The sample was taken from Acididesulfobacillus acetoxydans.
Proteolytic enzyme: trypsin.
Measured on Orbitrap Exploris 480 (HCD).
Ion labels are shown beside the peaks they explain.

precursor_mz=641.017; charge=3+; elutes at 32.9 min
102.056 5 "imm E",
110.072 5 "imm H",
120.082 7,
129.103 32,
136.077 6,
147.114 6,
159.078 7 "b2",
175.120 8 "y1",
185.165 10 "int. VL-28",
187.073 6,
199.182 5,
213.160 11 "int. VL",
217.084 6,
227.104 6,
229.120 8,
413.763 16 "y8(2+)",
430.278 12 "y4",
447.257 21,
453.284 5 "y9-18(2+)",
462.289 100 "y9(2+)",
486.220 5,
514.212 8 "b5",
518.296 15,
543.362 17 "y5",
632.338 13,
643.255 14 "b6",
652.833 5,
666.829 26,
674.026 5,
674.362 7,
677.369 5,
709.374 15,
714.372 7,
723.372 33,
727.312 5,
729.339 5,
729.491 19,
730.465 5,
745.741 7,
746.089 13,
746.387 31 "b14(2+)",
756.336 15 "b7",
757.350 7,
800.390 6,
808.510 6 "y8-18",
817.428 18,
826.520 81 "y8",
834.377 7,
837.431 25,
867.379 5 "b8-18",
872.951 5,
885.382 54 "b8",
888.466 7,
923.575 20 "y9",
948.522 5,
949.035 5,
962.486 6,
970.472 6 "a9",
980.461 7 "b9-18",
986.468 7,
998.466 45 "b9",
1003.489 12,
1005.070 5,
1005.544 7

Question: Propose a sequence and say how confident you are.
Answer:
1. SASMHELELPPSVLAIAR (very high, 99%)
Probable co-eluting peptide: SEKTMQEKLAGELLDAANNAGGSVK/4 at m/z 641.08, with y1 = 147.114; b2 = 217.084; y5 = 447.257; y6 = 518.296; y7 = 632.338; b7 = 834.377; y11 = 1003.489